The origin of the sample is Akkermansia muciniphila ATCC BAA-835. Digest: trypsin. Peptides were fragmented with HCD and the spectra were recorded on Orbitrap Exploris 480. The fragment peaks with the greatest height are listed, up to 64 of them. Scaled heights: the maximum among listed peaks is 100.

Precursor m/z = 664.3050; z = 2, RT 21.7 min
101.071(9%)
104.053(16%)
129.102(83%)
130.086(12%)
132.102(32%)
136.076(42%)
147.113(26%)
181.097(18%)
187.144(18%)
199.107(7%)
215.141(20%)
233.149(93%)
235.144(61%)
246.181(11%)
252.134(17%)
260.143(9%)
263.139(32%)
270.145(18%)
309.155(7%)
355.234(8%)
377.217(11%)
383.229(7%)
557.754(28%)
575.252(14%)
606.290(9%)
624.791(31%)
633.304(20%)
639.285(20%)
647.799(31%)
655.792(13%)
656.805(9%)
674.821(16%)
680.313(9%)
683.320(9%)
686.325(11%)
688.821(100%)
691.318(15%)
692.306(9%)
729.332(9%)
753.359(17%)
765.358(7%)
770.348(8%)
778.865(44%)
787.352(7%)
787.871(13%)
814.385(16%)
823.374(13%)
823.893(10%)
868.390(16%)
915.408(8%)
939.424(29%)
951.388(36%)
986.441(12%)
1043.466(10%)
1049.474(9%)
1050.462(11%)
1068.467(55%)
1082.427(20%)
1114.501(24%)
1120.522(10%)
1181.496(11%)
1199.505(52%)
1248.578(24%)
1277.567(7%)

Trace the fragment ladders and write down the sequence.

Given a precursor m/z of 664.3050 and a charge of 2+, the neutral mass equals 1326.595 Da.

Reading the y ions from the C-terminus, with water plus a proton (19.018) as the start:
y1 147.113: +128.095 = K
y2 246.181: +99.068 = V
y3 377.217: +131.036 = M
y5 606.290: +229.073 = a gap, perhaps D + N
y6 753.359: +147.069 = F
y7 868.390: +115.031 = D
y8 939.424: +71.034 = A
y9 1068.467: +129.043 = E
y10 1199.505: +131.038 = M
Subtract the last y ion from the whole peptide (MH+): 128.10 = K

Reading the b ions from the N-terminus, with a proton (1.007) as the start:
b2 260.143: +259.136 = a gap, perhaps K + M
b? 575.252: +315.109 = a gap, perhaps E + W
b? 951.388: +376.136 = a stretch of undetermined residues
b? 1082.427: +131.039 = M
b? 1181.496: +99.069 = V
What remains between the final b ion and the whole peptide (MH+, less water)? 128.10 = K

So far the sequence reads KMEADF[229.073]MVK, with masses in place of the unread parts.

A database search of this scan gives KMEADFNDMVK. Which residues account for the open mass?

ND accounts for the 229.073 gap (calc. 229.070).
The peptide's calculated mass is 1326.595 Da.

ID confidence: 99%
Fragment assignments:
147.11: y1
246.18: y2
377.22: y3
606.29: y5
753.36: y6
868.39: y7
939.42: y8
1068.47: y9
1199.51: y10
260.14: b2
575.25: b5
951.39: b8
1082.43: b9
1181.50: b10
129.10: y1-H2O
130.09: y1-NH3
1050.46: y9-H2O
655.79: prec-NH3(2+)
104.05: immonium M
Likely co-fragmented peptide: VYAGASHPHEAQQPTAITL, 3+, precursor 664.34. Ions: y1 132.10, y2 233.15, b2 263.14, b7 686.33, b10 1049.47, b11 1120.52, b12 1248.58